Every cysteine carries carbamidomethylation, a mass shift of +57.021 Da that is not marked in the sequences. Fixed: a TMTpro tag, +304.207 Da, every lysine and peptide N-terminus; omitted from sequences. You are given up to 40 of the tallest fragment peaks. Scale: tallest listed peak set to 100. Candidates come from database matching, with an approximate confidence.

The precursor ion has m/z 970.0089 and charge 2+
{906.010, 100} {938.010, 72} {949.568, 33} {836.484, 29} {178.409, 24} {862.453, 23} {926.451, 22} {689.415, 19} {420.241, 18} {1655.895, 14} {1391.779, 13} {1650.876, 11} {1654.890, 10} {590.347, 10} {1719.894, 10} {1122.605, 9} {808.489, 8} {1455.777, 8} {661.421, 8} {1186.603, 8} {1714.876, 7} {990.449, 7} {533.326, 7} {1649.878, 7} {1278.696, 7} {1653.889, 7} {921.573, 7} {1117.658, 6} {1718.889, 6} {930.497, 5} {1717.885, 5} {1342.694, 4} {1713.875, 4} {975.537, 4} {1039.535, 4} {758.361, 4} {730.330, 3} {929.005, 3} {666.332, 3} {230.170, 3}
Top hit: DLGVFIPAPM[+15.9949]AQGM[+15.9949]R (prob. 99%)
Chemical formula: C79[13C]7H140N20[15N]2O24S2; Calculated mass: 1938.0028 Da; Matched intensity: 50%; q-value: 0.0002; From protein: Eukaryotic translation initiation factor 4 gamma 2 (EIF4G2, P78344); Position in protein: 333-347; Species: Homo sapiens; Order not fixed by the main ion series: P7-A8, P9-R15
Assigned peaks:
- b1, 420.241
- b2, 533.326
- b3, 590.347
- a4, 661.421
- b4, 689.415
- y7-CH4SO, 758.361
- a5, 808.489
- b5, 836.484
- a6, 921.573
- y9-CH4SO, 926.451
- parent-CH4SO++, 938.010
- b6, 949.568
- y9, 990.449
- y10-CH4SO, 1039.535
- b8, 1117.658
- y11-CH4SO, 1186.603
- y13-CH4SO, 1342.694
- y14-CH4SO, 1455.777

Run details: Sample from Homo sapiens. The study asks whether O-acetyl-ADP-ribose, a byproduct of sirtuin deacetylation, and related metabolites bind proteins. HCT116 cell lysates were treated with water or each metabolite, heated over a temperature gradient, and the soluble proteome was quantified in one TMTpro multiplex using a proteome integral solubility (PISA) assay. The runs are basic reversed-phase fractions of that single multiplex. Conditions of this sample: strain: HCT116; material: cell lysate; extract: soluble fraction after 48-58 °C heat gradient; multiplexed treatments: water control, O-acetyl-ADP-ribose, ADP-ribose, nicotinamide, NAD, AMP (1 mM each). Digestion of the proteins employed trypsin. The instrument in this experiment was Orbitrap Fusion Lumos; ions were fragmented by HCD.